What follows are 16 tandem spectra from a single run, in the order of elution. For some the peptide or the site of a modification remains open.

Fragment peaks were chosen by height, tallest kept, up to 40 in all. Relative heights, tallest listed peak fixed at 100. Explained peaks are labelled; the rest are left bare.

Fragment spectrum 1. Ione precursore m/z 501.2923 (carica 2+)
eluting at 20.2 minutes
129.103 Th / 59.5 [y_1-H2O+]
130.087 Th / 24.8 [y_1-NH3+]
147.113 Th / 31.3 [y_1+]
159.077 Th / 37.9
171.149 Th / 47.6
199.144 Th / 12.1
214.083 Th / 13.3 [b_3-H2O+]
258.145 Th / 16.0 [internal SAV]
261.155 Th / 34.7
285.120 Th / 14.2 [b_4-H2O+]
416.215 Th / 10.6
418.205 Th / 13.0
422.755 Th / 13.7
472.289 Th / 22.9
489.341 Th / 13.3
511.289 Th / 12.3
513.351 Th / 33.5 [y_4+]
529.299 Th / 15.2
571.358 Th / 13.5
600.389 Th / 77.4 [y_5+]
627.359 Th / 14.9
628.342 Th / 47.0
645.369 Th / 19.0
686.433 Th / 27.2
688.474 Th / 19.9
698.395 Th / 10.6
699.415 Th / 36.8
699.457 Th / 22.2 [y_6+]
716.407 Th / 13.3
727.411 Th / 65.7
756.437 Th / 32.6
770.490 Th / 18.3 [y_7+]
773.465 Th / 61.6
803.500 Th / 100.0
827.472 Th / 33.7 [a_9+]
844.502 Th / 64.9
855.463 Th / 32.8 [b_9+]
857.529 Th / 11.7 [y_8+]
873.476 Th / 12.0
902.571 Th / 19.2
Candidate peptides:
* GSSAVSPIRK, 99%
Probable second peptide in the scan: VVDAKTLKK/2 at m/z 501.32, with 199.144 (b_2+), 489.341 (y_4+), 688.474 (y_6+), 803.500 (y_7+), 902.571 (y_8+)

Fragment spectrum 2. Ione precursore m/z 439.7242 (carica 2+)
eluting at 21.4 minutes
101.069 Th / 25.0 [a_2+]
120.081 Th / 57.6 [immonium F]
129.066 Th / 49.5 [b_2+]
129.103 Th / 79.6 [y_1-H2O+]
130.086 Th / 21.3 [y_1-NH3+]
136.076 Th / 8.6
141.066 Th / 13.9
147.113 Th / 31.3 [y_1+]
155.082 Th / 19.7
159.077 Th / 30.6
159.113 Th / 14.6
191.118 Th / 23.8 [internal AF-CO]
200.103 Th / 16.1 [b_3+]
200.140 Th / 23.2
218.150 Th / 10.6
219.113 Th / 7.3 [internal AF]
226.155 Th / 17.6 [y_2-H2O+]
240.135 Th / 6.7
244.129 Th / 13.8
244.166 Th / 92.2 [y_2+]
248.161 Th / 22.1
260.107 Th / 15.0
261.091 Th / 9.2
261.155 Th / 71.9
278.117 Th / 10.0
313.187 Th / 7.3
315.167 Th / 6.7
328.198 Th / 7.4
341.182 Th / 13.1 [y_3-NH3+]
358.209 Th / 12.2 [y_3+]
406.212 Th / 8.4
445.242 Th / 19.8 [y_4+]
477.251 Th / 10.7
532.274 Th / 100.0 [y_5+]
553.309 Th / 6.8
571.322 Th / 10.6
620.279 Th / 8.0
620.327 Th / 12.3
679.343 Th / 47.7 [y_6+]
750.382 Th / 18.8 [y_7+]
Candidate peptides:
* GAAFSSNPK, 99%

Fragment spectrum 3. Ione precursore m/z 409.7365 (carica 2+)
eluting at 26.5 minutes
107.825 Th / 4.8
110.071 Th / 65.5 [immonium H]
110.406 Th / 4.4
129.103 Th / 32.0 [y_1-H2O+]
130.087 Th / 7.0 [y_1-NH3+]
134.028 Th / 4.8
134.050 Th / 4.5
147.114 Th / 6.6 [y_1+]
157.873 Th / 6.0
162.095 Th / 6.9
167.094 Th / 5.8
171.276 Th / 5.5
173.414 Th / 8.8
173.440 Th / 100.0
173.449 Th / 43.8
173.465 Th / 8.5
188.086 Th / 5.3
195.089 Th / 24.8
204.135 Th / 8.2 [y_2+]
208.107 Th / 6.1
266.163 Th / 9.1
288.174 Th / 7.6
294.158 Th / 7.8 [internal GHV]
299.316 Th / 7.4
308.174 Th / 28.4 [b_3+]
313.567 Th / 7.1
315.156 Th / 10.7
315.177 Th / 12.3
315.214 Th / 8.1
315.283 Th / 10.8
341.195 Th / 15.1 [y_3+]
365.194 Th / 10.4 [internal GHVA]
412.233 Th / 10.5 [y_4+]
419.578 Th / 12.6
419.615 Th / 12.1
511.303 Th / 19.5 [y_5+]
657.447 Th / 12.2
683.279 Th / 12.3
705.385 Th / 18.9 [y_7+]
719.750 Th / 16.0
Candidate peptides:
* IGHVAHGK, 98%

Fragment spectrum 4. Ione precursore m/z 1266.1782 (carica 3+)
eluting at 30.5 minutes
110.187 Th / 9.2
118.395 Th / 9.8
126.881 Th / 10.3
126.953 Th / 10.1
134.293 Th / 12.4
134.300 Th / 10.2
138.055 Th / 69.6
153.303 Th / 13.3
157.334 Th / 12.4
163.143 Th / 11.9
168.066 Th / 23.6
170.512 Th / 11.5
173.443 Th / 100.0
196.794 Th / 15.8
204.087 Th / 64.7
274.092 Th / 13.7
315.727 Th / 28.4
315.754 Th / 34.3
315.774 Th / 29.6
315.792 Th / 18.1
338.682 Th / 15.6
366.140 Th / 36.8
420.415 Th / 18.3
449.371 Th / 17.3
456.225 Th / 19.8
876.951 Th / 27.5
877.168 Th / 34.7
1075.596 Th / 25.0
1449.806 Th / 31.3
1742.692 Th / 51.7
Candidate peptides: no peptide assigned

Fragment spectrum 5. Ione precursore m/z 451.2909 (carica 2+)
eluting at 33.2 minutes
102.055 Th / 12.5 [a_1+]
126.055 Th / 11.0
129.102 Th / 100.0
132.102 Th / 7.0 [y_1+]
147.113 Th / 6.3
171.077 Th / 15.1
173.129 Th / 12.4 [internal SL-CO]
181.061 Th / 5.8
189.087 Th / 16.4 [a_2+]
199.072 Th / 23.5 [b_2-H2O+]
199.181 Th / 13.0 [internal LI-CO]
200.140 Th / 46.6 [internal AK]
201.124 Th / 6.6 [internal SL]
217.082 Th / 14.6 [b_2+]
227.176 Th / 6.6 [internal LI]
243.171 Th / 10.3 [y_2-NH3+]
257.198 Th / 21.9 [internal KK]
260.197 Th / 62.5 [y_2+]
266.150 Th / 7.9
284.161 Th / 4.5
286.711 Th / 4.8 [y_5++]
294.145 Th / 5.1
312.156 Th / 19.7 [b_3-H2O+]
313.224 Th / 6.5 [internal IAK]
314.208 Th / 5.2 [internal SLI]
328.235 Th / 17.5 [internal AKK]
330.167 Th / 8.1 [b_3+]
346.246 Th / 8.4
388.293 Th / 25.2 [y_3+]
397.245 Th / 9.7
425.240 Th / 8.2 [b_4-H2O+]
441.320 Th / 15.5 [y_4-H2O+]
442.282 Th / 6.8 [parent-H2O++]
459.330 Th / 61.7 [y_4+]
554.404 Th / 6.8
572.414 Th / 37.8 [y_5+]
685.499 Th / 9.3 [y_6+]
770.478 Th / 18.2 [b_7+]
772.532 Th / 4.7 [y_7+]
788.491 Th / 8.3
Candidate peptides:
* ESLIAKKI, 99%

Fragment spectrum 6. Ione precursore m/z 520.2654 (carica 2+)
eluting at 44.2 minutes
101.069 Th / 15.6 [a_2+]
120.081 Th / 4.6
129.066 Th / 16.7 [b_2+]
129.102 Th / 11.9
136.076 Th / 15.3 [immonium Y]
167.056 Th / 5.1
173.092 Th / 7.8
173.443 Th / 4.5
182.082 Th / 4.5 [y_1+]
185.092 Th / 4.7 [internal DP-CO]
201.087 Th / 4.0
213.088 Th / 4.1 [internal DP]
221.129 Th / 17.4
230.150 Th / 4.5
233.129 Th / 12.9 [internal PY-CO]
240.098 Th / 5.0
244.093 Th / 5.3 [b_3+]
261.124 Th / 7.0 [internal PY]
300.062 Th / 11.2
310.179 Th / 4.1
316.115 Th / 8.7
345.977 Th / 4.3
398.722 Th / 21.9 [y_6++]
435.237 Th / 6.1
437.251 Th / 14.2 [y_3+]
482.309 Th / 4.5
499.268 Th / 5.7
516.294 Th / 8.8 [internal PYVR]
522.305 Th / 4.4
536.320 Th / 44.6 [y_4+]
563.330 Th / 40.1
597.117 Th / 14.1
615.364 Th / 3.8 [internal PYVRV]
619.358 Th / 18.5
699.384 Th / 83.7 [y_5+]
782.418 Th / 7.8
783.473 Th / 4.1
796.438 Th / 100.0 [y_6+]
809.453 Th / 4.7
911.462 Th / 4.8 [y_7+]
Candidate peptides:
* GADPYVRVY, 98%

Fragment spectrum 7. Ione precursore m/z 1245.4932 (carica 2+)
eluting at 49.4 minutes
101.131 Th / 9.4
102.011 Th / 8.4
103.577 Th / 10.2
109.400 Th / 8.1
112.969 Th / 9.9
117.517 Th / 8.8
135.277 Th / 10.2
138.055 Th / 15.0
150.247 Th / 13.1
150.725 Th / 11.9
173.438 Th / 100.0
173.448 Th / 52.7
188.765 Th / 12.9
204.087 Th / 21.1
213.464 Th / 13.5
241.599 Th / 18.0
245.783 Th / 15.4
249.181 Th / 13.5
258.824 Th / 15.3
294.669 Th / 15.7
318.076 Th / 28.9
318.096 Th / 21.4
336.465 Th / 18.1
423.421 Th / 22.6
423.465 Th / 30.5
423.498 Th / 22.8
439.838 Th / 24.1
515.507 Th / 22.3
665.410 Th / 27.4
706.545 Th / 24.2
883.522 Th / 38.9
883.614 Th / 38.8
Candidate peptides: not identified

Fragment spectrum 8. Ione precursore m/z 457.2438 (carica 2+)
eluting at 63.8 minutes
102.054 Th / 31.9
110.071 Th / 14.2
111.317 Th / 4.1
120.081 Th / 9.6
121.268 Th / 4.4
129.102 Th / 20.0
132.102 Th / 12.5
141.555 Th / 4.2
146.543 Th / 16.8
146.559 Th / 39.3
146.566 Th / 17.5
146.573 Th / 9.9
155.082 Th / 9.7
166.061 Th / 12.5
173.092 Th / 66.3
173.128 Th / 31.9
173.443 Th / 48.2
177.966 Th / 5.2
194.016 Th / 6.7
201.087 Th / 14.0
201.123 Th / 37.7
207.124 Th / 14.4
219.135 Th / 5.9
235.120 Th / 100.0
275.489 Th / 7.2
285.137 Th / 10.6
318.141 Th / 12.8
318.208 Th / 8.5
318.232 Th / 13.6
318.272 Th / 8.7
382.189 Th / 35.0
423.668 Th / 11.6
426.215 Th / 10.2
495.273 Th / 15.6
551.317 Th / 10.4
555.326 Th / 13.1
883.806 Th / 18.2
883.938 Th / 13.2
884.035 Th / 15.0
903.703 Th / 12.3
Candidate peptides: unidentified

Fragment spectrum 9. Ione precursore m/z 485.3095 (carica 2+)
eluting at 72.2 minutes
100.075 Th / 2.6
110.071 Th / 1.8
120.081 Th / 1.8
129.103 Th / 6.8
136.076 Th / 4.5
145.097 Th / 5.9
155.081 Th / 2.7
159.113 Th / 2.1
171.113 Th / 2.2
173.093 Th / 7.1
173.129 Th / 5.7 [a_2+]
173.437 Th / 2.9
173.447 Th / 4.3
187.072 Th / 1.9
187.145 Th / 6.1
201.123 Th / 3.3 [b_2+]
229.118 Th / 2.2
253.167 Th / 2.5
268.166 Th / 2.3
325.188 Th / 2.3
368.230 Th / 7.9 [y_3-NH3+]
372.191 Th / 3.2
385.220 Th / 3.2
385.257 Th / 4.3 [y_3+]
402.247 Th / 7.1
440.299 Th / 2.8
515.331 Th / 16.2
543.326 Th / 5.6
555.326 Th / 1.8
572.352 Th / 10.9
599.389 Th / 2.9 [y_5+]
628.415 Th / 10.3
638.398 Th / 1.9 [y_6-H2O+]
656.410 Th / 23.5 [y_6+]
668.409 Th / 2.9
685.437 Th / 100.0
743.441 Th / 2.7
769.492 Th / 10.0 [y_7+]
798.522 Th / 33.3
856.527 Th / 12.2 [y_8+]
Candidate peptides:
* ISIGTIPRI, 98%

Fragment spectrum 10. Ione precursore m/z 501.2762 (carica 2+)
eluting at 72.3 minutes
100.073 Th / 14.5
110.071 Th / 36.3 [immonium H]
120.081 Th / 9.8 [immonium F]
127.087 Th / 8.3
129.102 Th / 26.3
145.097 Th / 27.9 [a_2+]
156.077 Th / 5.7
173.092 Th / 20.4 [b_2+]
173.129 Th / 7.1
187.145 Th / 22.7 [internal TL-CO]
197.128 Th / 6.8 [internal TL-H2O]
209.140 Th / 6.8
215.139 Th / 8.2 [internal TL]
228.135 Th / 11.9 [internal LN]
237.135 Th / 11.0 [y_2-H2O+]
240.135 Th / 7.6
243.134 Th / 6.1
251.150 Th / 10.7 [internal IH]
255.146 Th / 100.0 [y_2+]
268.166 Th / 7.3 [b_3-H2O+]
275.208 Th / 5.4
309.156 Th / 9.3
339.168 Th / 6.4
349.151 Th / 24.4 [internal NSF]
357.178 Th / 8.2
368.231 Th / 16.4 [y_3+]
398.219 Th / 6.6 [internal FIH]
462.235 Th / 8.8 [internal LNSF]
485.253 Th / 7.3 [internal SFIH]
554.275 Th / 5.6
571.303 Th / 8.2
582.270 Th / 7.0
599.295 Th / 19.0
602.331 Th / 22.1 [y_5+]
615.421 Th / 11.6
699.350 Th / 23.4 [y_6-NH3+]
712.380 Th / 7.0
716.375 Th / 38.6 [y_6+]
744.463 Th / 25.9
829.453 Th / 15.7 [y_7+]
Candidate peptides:
* ATLNSFIHV, 90%

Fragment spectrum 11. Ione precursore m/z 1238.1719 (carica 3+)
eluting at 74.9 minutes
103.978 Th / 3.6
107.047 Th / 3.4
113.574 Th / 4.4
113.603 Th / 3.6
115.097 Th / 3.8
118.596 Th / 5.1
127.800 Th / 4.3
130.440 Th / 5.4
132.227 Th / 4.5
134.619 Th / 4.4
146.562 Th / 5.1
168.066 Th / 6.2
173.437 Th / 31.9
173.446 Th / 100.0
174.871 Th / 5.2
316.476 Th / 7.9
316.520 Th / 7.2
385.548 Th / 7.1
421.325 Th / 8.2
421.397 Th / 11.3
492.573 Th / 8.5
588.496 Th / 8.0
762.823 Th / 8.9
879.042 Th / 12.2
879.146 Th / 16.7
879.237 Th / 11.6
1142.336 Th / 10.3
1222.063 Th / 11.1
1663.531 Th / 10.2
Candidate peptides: no reliable match

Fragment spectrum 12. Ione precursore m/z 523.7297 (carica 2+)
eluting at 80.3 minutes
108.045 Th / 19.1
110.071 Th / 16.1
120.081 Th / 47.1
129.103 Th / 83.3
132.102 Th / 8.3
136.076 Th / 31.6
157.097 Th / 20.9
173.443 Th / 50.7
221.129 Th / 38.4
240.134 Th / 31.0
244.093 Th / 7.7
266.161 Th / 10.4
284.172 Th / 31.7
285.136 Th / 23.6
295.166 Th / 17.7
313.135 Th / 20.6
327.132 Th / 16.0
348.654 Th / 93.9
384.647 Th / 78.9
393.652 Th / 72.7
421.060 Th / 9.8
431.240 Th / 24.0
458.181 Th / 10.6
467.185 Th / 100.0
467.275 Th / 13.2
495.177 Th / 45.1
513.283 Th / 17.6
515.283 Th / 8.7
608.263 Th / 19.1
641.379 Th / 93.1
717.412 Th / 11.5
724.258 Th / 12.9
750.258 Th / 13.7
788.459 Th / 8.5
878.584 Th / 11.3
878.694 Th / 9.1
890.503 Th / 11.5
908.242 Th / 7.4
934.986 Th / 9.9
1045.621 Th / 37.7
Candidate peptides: none found

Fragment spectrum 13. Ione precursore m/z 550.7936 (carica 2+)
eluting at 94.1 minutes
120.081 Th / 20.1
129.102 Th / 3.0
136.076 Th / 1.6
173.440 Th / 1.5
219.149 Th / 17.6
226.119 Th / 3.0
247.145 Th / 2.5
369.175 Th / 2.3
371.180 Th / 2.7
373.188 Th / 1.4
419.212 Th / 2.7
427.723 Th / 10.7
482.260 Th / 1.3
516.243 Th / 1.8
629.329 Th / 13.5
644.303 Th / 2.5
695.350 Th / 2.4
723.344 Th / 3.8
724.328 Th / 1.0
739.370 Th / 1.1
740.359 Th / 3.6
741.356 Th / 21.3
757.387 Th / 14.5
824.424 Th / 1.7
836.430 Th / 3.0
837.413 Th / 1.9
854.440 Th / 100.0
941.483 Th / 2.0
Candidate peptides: no confident match

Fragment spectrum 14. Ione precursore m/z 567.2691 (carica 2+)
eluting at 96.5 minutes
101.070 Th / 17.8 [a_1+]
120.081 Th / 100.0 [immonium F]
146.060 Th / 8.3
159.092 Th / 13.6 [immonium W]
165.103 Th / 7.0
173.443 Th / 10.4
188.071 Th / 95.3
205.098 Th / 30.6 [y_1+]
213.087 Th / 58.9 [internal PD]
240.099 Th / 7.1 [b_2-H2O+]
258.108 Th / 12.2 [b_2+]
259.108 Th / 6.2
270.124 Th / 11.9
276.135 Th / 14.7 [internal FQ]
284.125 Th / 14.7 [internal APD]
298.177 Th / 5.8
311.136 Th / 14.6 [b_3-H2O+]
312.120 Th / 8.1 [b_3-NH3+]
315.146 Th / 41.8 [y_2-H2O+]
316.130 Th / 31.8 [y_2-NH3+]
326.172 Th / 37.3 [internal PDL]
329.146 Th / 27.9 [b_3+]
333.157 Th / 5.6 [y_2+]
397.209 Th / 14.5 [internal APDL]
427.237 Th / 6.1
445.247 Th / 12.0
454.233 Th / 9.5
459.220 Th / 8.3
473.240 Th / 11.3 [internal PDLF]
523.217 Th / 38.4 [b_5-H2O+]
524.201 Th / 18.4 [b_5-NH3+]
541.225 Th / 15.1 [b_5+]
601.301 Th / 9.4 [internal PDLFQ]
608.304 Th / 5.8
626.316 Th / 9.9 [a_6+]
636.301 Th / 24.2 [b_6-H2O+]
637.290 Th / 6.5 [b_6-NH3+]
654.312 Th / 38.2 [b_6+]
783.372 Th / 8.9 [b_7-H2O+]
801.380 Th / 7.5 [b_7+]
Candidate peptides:
* QEAPDLFQW, 99%

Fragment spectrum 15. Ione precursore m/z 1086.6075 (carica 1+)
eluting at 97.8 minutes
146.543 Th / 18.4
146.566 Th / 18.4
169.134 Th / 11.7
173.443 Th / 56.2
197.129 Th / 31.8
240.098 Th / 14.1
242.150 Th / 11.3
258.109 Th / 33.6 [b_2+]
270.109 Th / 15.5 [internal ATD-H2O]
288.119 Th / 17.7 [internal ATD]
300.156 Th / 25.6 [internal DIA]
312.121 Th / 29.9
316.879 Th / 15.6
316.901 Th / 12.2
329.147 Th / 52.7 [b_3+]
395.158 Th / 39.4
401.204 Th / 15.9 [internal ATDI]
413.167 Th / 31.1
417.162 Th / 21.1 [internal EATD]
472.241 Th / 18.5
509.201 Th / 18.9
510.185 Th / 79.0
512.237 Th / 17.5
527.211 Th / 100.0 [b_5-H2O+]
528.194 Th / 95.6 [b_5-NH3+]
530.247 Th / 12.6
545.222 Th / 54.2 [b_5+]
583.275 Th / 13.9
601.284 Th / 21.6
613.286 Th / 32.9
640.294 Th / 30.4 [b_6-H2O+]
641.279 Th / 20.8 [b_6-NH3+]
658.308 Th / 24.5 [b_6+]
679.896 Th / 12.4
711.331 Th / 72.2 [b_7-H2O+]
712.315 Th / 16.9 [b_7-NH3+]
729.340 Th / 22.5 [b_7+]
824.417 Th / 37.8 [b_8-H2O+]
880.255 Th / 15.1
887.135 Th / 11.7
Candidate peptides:
* QEATDIALLL, 95%

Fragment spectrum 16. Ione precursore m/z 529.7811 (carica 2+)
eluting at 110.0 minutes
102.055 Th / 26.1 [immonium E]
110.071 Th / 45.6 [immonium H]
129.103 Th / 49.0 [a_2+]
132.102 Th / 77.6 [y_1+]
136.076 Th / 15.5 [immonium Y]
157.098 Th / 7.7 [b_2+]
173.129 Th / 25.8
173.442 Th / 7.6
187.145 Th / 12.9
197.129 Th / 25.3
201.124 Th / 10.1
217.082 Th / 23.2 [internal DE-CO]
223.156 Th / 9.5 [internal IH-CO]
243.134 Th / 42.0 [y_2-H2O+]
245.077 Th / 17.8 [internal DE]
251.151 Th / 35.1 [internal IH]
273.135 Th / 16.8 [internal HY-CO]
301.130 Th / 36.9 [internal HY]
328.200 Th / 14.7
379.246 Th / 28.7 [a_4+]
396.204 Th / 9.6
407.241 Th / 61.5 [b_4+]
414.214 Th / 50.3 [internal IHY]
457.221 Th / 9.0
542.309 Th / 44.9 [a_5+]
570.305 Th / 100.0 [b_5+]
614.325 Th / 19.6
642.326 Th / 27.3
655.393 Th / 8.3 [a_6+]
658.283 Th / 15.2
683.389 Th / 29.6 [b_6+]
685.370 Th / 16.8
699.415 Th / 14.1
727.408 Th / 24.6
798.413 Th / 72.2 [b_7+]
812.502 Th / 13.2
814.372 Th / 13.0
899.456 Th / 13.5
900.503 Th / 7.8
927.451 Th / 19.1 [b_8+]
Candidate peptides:
* GVIHYIDEL, 95%

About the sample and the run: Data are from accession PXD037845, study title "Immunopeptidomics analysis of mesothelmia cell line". Derived from Homo sapiens. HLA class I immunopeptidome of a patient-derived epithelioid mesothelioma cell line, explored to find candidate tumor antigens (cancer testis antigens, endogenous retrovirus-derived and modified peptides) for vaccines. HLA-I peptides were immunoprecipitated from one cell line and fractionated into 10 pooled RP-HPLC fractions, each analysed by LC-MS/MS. No protease was used to prepare these peptides. Instrument = Orbitrap Fusion.